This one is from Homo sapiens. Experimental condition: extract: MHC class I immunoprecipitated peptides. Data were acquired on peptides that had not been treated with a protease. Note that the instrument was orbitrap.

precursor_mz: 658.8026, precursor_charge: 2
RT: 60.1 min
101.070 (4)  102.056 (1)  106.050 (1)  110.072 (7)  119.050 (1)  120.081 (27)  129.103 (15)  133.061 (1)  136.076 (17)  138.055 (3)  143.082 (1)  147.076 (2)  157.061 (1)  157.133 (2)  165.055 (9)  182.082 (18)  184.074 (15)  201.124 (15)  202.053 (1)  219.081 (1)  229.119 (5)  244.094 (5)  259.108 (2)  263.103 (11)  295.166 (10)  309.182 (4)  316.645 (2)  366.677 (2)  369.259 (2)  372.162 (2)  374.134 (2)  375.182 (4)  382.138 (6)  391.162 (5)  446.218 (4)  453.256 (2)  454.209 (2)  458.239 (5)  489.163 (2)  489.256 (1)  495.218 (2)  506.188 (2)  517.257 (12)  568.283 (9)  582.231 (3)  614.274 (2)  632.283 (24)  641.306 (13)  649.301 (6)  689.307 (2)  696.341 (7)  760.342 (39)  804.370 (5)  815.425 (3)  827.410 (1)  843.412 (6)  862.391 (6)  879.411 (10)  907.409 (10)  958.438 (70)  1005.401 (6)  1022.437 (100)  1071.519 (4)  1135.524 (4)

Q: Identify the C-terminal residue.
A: It is tyrosine (Y).

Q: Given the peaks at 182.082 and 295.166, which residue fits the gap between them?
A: Gap: 113.084 | Match: leucine or isoleucine (L/I) | Residue mass: 113.084

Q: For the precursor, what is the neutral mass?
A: Using (m/z − 1.00728) × 2, the mass is 1315.591 Da.

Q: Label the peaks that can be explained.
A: b9 at 1022.437, b9-CH4SO at 958.438, b7 at 760.342, F immonium at 120.081, b6 at 632.283, y1 at 182.082, Y immonium at 136.076, int DI-CO at 201.124, b5 at 517.257, int FD at 263.103, a8 at 879.411, b8 at 907.409, y2 at 295.166, b6-CH4SO at 568.283, b7-CH4SO at 696.341, b8-CH4SO at 843.412, int DQ at 244.094, int DI at 229.119, int DQF at 391.162, b3 at 375.182, b10 at 1135.524, Q immonium at 101.070, b10-CH4SO at 1071.519, b4 at 446.218, int DQFD at 506.188, b7-NH3^2 at 372.162, b6^2 at 316.645, b5-CH4SO at 453.256, b6-H2O at 614.274, b8^2 at 454.209, b2 at 219.081, int AA at 143.082

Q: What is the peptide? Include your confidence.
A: AM(+15.99)RAADQFDIY
Match confidence: 99%